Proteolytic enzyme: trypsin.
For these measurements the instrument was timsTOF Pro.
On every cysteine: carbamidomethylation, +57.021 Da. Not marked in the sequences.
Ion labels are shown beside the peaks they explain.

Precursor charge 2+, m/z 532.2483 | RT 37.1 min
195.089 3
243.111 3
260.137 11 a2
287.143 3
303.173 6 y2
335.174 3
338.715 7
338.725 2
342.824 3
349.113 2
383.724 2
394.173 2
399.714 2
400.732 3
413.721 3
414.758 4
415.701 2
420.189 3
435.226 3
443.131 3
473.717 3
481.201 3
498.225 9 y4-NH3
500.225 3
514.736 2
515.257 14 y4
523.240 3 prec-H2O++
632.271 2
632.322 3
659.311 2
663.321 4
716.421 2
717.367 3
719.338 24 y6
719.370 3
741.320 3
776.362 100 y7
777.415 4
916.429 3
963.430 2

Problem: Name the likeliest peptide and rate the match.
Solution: TWGGFPDQR
ID confidence: confident

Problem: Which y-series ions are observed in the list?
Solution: y2, y4, y6 and y7.

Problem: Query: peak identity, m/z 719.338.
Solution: Ion y6 is the peak at m/z 719.338: the last 6 residues (GFPDQR), charge 1+.

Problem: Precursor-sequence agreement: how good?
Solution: The calculated value is m/z 532.2514, and the resulting error is -5.9 ppm.

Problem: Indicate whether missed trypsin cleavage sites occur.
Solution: Count: 0.